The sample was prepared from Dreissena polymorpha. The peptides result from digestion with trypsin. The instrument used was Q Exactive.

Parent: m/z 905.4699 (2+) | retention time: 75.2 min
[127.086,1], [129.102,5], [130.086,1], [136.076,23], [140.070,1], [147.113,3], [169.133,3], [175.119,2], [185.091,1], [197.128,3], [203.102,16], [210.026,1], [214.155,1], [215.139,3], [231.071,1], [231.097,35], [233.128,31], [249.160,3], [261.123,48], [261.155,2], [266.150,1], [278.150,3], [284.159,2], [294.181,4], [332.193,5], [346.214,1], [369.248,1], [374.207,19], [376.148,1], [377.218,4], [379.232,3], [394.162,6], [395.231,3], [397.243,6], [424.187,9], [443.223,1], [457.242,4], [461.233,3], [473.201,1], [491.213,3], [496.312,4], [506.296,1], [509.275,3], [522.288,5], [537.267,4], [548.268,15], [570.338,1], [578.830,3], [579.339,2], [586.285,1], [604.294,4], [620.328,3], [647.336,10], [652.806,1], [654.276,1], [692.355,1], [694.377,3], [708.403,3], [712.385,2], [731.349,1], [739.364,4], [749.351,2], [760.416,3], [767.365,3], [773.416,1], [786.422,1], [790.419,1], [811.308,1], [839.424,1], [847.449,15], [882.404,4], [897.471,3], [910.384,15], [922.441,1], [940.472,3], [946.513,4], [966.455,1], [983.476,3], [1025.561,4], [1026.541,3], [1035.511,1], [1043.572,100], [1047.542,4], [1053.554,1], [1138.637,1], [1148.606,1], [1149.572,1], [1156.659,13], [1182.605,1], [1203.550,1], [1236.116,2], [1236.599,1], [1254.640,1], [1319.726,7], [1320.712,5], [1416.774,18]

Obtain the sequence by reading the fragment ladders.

The uncharged mass of the precursor at m/z 905.4699 (2+) is 1808.925 Da.

y fragments, read from the C-terminus, starting with one water and one proton (19.018):
y1 147.113: +128.095 = K
y3 332.193: +185.080 = a gap that could be A + N, or G + Q
y4 461.233: +129.040 = E
y5 548.268: +87.035 = S
y6 647.336: +99.068 = V
y7 760.416: +113.080 = L/I
y8 847.449: +87.033 = S
y9 946.513: +99.064 = V
y10 1043.572: +97.059 = P
y11 1156.659: +113.087 = L/I
y12 1319.726: +163.067 = Y
y13 1416.774: +97.048 = P
Last y ion to whole peptide (MH+): 393.16 = a gap of unknown composition

Stepping through the b ions from the N-terminus, beginning from a proton (1.007):
b2 231.097: +230.090 = a gap that could be E + T, or M + V
b3 394.162: +163.065 = Y
b4 491.213: +97.051 = P
b5 654.276: +163.063 = Y
b6 767.365: +113.089 = L/I

The steps fix {230.090}YPYLPVSLVSE{185.080}K, where a mass stands for residues that they leave open. Read L as L or I.

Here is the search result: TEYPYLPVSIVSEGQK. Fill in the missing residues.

230.090 Da is TE, whose residues add up to 230.090.
185.080 Da is GQ, whose residues add up to 185.080.
Peptide mass: 1808.920 Da (calculated).

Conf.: firm, 99%
Annotation: 147.11 y1 +K, 332.19 y3 +GQ, 461.23 y4 +E, 548.27 y5 +S, 647.34 y6 +V, 760.42 y7 +I, 847.45 y8 +S, 946.51 y9 +V, 1043.57 y10 +P, 522.29 y10++, 1156.66 y11 +L, 578.83 y11++, 1319.73 y12 +Y, 1416.77 y13 +P, 790.42 y14++ +Y, 231.10 b2 +TE, 394.16 b3 +Y, 491.21 b4 +P, 654.28 b5 +Y, 767.37 b6 +L, 129.10 y1-H2O, 130.09 y1-NH3, 443.22 y4-H2O, 1025.56 y10-H2O, 1026.54 y10-NH3, 1138.64 y11-H2O, 376.15 b3-H2O, 473.20 b4-H2O, 749.35 b6-H2O, 203.10 a2, 739.36 a6, 169.13 int. PV-CO, 197.13 int. PV, 233.13 int. YP-CO, 261.12 int. YP, 266.15 int. PVS-H2O, 284.16 int. PVS, 374.21 int. PYL, 397.24 int. LPVS, 424.19 int. YPY, 496.31 int. PVSIV, 537.27 int. YPYL, 136.08 immonium Y